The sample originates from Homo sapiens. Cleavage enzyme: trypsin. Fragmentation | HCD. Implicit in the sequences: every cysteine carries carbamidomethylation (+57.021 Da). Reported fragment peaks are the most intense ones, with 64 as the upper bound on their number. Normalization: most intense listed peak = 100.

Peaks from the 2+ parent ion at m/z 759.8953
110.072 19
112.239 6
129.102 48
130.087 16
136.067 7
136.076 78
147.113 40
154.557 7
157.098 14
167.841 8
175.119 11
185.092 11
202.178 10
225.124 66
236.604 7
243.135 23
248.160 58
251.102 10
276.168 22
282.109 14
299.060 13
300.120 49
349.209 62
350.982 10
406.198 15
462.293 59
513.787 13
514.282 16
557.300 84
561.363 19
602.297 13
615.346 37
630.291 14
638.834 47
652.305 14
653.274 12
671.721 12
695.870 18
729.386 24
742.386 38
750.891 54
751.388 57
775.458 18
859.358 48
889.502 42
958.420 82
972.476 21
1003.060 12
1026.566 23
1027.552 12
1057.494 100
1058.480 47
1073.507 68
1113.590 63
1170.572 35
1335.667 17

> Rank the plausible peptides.
(ac)-SLYSHNDVVLTTK - 0.99

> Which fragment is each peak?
[(110.07, "H immonium"), (129.10, "y1-18"), (130.09, "y1-17"), (136.08, "Y immonium"), (147.11, "y1"), (225.12, "b2-18"), (243.14, "b2"), (248.16, "y2"), (251.10, "internal YS"), (349.21, "y3"), (406.20, "b3"), (462.29, "y4"), (513.79, "y9(2+)"), (557.30, "y10(2+)"), (561.36, "y5"), (602.30, "a5"), (630.29, "b5"), (638.83, "y11(2+)"), (750.89, "parent-18(2+)"), (751.39, "parent-17(2+)"), (775.46, "y7"), (859.36, "b7"), (889.50, "y8"), (958.42, "b8"), (1026.57, "y9"), (1057.49, "b9"), (1113.59, "y10"), (1170.57, "b10")]

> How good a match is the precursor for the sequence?
Error in ppm: +2.3 (calculated m/z 759.8936).

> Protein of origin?
DDB1- and CUL4-associated factor 10 (DCAF10, Q5QP82), residues 523 to 535.

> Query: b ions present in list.
b2, b3, b5, b7, b8, b9 and b10.